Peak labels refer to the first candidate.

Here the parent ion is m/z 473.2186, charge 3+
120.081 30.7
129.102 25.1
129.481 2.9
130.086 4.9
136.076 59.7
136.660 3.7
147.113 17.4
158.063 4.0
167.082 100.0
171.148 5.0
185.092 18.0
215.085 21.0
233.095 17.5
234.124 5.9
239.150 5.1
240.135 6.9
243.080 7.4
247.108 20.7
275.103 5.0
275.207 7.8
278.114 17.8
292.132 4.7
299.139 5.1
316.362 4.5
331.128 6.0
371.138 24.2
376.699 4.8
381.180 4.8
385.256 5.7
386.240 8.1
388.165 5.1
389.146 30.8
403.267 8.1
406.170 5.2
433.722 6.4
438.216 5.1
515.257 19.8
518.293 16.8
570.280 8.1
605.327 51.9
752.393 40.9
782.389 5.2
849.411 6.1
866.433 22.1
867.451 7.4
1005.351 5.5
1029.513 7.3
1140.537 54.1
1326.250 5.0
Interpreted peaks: y1 at 147.113, y2 at 275.207, y3 at 403.267, y4 at 518.293, y5 at 605.327, y6 at 752.393, y6²⁺ at 376.699, y7 at 866.433, y7²⁺ at 433.722, y8 at 1029.513, y8²⁺ at 515.257, b3 at 389.146, y1-H2O at 129.102, y1-NH3 at 130.086, y3-H2O at 385.256, y3-NH3 at 386.240, y7-NH3 at 849.411, y9-NH3 at 1140.537, y9-H2O²⁺ at 570.280, b2-H2O at 243.080, b3-H2O at 371.138, a2 at 233.095, YN internal at 278.114, QY internal at 292.132, QYN internal at 406.170, imm(F) at 120.081, imm(Y) at 136.076
Leading candidate: EMQYNFSDQKK
Confidence: 99%
Calculated mass: 1416.6344 Da
Neutral mass: 1416.634 Da

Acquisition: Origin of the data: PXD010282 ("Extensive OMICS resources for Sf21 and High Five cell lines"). Organisms in this study: Spodoptera frugiperda and Trichoplusia ni. Conditions of this sample: strain: High Five; material: cells; extract: tryptic peptides, high pH reversed-phase prefractionated; method: MaxQuant Andromeda peak list, HCD FTMS. Digestion was done with trypsin. These are deconvoluted peaks, so an ion of higher charge, the precursor included, can appear at its 1+ m/z.